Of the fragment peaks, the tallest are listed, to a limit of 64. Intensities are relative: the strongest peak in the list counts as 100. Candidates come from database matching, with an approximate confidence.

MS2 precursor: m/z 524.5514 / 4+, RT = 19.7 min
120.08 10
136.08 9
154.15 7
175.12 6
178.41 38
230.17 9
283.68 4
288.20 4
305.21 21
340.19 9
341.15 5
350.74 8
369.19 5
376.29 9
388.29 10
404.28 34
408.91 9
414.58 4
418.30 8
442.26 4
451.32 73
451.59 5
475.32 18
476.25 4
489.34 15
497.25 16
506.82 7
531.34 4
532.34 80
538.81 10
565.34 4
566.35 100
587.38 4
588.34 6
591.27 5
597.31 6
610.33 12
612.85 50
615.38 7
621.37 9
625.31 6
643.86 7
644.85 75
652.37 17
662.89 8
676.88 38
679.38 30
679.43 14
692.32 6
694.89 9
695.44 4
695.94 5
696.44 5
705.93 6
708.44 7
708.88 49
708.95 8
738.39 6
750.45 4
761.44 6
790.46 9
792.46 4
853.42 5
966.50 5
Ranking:
1. [TMTpro]-VAGM[Oxidation]LQRPDQLDK[TMTpro] (0.99)
Precursor mass error: +0.6 ppm | Explained intensity: 60% | Cleavages seen: 11 of 12 | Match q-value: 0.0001 | Taxon: Homo sapiens | Order not shown by the fragments: P8-D9
Ion assignments:
- 283.68: y2++
- 305.21: whole tag
- 341.15: int(PDQ)
- 369.19: int(RPD)
- 376.29: a1
- 404.28: b1
- 451.32: y1
- 475.32: b2
- 497.25: int(QRPD)
- 532.34: b3
- 538.81: b7++
- 566.35: y2
- 588.34: y7++
- 615.38: b4-CH4SO
- 643.86: y8-NH3++
- 644.85: b9++
- 652.37: y8++
- 679.38: b4
- 679.43: y3
- 708.88: b10++
- 790.46: y4-NH3
- 792.46: b5

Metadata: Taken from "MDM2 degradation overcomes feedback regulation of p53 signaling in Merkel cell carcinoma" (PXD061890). The sample derives from Homo sapiens. Proteolytic enzyme: trypsin. Recorded with HCD fragmentation (instrument: Orbitrap Fusion Lumos).